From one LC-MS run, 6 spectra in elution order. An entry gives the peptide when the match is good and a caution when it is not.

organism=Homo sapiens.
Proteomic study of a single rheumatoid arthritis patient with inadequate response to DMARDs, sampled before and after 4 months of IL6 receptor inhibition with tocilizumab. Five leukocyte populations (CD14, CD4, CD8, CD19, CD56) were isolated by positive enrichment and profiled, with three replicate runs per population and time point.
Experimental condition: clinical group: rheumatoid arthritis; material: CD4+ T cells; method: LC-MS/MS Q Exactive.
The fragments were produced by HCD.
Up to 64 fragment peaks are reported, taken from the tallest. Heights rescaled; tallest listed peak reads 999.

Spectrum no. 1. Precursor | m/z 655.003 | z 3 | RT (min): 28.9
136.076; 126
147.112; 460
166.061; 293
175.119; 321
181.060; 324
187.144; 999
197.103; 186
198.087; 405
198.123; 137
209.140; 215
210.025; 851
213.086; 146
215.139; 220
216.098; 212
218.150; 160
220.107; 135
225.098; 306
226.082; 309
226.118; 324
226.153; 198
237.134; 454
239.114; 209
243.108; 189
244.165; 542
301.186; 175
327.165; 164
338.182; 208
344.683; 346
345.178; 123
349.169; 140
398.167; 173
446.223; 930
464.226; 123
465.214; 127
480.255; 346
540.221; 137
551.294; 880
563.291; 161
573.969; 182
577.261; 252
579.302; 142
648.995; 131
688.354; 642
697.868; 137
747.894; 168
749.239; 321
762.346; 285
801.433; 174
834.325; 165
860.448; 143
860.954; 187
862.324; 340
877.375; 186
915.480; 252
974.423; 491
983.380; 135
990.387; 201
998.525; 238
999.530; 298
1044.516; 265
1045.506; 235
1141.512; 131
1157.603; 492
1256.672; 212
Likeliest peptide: QNPQTHVIENLHAAAYR isolated at M+1
P(correct): 0.90
Fragment matches:
ion	m/z
immonium Y	136.076
y1	175.119
b2-H2O	225.098
b2-NH3	226.082
b2	243.108
int(PQT)	327.165
y2	338.182
y6++	344.683
int(PQTH)	464.226
y4	480.255
y5	551.294
int(PQTHV)	563.291
y15+++	573.969
y10++	579.302
precursor-NH3+++	648.995
y6	688.354
y13++	747.894
y7	801.433
y15++	860.448
y15++ iso1	860.954
y8	915.480
y9	1044.516
y10	1157.603
y11	1256.672

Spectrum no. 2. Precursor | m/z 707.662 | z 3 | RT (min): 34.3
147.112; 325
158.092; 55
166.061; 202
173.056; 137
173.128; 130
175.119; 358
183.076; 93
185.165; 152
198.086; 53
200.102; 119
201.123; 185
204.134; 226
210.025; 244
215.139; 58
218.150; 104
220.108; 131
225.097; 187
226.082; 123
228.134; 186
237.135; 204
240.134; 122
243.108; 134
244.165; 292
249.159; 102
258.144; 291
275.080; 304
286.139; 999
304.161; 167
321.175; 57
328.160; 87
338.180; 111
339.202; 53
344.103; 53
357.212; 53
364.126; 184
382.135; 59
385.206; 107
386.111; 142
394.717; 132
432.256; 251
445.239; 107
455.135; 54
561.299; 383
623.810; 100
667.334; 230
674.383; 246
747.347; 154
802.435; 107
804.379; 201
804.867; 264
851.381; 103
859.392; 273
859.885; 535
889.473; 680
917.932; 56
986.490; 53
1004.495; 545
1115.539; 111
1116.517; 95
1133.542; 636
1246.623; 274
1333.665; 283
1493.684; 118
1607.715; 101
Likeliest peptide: GDIVQNC(+57.02)SLEDSQIEKER isolated at M+1
P(correct): 0.45
Next best: GDIVQN(+0.98)C(+57.02)SLEDSQIEKER - 0.25; GDIVQ(+0.98)NC(+57.02)SLEDSQIEKER - 0.20
Fragment matches (best match):
ion	m/z
y1-NH3	158.092
b2	173.056
int(SL-CO)	173.128
y1	175.119
int(SL)	201.123
int(VQ)	228.134
int(QN)	243.108
a3	258.144
int(NC(+57.02))	275.080
b3	286.139
y2	304.161
a4	357.212
b4	385.206
y3	432.256
y7++	445.239
y4	561.299
y10++	623.810
y11++	667.334
y5	674.383
y12++	747.347
y6	802.435
y13++	804.379
y14-H2O++	859.392
y14-NH3++	859.885
y7	889.473
y15++	917.932
y8-H2O	986.490
y8	1004.495
y9-H2O	1115.539
y9	1133.542
y10	1246.623
y11	1333.665
y12	1493.684
y13	1607.715

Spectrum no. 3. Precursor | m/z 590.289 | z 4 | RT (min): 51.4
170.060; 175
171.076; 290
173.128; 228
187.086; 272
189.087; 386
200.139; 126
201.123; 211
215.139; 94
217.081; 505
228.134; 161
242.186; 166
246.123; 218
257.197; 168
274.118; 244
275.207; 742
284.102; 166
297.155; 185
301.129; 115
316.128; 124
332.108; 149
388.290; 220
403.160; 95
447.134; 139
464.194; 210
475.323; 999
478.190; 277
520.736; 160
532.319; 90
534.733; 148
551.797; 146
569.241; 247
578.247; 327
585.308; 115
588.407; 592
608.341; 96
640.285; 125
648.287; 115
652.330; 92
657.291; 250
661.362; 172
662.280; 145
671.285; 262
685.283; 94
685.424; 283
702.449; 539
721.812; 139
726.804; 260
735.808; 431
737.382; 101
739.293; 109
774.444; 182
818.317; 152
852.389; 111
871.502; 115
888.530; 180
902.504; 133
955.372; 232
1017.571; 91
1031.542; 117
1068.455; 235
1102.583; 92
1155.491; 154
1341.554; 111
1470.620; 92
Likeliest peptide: TDDDKQDHLSWEWNLSIKK
P(correct): 0.99
Fragment matches:
ion	m/z
int(LS-CO)	173.128
a2	189.087
int(NL-CO)	200.139
int(LS)	201.123
b2	217.081
int(NL)	228.134
int(IK)	242.186
int(SW-CO)	246.123
y2-H2O	257.197
int(SW)	274.118
y2	275.207
int(WN)	301.129
int(WE)	316.128
b3	332.108
y3	388.290
int(SWE)	403.160
b4	447.134
y4	475.323
b8++	478.190
b9++	534.733
b10-H2O++	569.241
b10++	578.247
y5	588.407
b11-H2O++	662.280
b11++	671.285
b6-H2O	685.283
y6-NH3	685.424
y6	702.449
b12-H2O++	726.804
b12++	735.808
b7	818.317
y7-NH3	871.502
y7	888.530
b8	955.372
y8	1017.571
b9	1068.455
b10	1155.491
b11	1341.554
b12	1470.620

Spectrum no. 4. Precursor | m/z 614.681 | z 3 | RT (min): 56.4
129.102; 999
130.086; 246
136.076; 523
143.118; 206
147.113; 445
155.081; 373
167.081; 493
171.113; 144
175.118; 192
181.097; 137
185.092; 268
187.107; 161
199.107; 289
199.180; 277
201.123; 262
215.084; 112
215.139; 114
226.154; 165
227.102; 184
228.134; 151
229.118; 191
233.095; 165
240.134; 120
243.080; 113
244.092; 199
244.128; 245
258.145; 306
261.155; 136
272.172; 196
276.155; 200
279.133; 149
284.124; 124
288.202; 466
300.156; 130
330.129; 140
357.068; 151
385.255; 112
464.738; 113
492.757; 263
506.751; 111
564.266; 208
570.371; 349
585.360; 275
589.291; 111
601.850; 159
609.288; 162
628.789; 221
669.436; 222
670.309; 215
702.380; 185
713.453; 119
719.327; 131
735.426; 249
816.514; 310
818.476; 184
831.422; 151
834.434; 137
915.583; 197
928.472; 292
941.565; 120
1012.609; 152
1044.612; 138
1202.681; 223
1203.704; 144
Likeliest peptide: SGVQPGIGTEVFVGKIPR isolated at M+1
P(correct): 0.90
Fragment matches:
ion	m/z
y1	175.118
b3	244.128
y2	272.172
y3	385.255
y5	570.371
y11++	601.850
y6	669.436
y14++	735.426
y7	816.514
y8	915.583
y9	1044.612
y11	1202.681

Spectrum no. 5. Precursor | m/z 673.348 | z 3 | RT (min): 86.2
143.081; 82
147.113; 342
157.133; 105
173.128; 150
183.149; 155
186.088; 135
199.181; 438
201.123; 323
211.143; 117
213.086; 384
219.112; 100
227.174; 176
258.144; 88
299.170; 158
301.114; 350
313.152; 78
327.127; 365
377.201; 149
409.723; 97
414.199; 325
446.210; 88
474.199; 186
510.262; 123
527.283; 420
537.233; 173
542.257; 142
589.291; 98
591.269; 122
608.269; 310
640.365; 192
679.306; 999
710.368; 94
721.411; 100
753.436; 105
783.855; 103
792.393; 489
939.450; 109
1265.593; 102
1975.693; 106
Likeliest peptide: LLDGQLLPDNFIAAC(+57.02)TEK
P(correct): 0.99
Fragment matches:
ion	m/z
int(AA)	143.081
y1	147.113
int(LP-CO)	183.149
int(GQ)	186.088
a2	199.181
int(LP)	211.143
int(PD)	213.086
b2	227.174
y2-H2O	258.144
int(GQL)	299.170
int(DGQ)	301.114
int(PDN)	327.127
y3	377.201
int(LDGQ)	414.199
int(PDNF)	474.199
b5-NH3	510.262
b5	527.283
y4	537.233
y5	608.269
b6	640.365
y6	679.306
y7	792.393
y8	939.450
y11	1265.593

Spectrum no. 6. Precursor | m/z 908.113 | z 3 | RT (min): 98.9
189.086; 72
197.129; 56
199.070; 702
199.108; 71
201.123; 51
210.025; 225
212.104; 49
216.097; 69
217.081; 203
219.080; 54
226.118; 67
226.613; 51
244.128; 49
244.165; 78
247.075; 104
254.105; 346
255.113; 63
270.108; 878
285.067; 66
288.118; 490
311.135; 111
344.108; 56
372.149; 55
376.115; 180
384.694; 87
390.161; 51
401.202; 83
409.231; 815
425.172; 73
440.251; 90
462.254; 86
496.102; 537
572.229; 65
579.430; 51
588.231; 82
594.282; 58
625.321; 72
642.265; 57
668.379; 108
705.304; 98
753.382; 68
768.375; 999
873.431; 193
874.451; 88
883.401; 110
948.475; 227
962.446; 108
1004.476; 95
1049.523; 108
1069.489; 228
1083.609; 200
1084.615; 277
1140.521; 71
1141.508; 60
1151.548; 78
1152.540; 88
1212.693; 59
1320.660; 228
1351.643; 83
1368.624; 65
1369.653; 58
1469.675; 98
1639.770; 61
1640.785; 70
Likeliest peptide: DTALPTLQNGAAVTDLAWDPFDPHR isolated at M+1
P(correct): 0.85
Next best: another sequence or form - 0.15
Fragment matches:
ion	m/z
a2	189.086
b2-H2O	199.070
int(PT)	199.108
int(VT)	201.123
b2	217.081
b3-H2O	270.108
b3	288.118
y6++	384.694
b4	401.202
y3	409.231
int(PTLQ)	440.251
y6	768.375
y7	883.401
y8	1069.489
y9	1140.521
y21-NH3++	1152.540
y11	1368.624
y12	1469.675
y14	1639.770
y14 iso1	1640.785